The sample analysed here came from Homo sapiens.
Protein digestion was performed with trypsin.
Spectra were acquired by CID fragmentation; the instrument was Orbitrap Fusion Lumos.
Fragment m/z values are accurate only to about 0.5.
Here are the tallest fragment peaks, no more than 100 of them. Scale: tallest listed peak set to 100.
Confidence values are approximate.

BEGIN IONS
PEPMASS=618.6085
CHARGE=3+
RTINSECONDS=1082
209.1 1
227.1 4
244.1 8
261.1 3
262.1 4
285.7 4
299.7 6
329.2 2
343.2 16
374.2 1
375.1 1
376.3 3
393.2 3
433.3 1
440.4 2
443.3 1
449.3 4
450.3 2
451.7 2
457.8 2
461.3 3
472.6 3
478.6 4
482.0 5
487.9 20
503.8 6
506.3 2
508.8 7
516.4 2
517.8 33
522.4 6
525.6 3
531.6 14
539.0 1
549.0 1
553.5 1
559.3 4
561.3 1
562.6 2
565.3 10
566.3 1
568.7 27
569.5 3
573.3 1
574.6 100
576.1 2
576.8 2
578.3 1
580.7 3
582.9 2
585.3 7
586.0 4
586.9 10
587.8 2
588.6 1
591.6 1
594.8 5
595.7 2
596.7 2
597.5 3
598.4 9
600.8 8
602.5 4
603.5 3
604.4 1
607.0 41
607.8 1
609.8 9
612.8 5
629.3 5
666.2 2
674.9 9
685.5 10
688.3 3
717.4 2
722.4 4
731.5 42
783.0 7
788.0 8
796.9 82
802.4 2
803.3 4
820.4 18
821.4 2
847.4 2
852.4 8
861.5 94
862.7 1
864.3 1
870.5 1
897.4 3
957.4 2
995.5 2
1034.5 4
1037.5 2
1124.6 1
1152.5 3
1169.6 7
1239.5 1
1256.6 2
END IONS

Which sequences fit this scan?
(tmt)-GSSHSPDHPGC(cam)LMEN
ID confidence: 0.99

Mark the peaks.
262.1 y2
393.2 y3
506.3 y4
820.4 y7
957.4 y8
1169.6 y10
585.3 y10++
461.3 b3
598.4 b4
685.5 b5
343.2 b5++
897.4 b7
449.3 b7++
1034.5 b8
517.8 b8++
594.8 b10++
674.9 b11++
731.5 b12++
796.9 b13++
531.6 b13+++
861.5 b14++
574.6 b14+++
244.1 y2-H2O
788.0 b13-H2O++
821.4 y7 isotope